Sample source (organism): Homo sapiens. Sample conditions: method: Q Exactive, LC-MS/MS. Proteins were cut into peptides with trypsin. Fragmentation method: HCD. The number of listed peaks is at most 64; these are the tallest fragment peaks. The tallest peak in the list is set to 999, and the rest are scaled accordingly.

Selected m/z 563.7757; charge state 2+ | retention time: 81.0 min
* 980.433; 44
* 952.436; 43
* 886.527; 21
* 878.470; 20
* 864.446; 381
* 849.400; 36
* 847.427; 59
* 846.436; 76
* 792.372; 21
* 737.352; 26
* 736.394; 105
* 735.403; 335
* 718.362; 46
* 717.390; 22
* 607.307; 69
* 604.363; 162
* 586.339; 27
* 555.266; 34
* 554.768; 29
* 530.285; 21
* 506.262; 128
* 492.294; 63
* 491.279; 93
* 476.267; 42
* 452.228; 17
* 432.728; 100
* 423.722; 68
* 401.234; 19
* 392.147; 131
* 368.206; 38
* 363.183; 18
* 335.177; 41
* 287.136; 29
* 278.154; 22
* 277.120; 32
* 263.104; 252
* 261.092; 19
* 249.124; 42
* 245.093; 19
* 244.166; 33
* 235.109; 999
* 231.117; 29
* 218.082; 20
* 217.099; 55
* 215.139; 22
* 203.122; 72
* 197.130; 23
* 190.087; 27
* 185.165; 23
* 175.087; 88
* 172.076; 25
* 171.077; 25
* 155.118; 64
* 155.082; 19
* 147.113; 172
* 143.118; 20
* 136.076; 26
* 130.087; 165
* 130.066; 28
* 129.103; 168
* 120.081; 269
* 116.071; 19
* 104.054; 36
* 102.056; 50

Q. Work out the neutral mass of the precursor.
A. In daltons, 1125.537, from (m/z − 1.00728) × 2.

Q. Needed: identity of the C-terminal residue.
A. Residue: lysine (K).

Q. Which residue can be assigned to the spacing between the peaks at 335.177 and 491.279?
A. The two peaks differ by 156.102; this matches arginine (R), residue mass 156.101.

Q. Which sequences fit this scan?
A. DFEMIRGMK [99%]

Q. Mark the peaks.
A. 147.113 = y1, 278.154 = y2, 335.177 = y3, 491.279 = y4, 604.363 = y5, 735.403 = y6, 368.206 = y6^2, 864.446 = y7, 432.728 = y7^2, 506.262 = y8^2, 263.104 = b2, 392.147 = b3, 792.372 = b6, 849.400 = b7, 980.433 = b8, 129.103 = y1-18, 130.087 = y1-17, 846.436 = y7-18, 847.427 = y7-17, 423.722 = y7-18^2, 245.093 = b2-18, 235.109 = a2, 952.436 = a8, 554.768 = parent-18^2, 555.266 = parent-17^2, 249.124 = int(FE-28), 261.092 = int(EM), 277.120 = int(FE), 401.234 = int(MIR), 102.056 = immonium E, 104.054 = immonium M, 120.081 = immonium F

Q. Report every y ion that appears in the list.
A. y1, y2, y3, y4, y5, y6, y7 and y8.

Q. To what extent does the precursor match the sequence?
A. Calculated m/z 563.7728 implies an error of +5.1 ppm.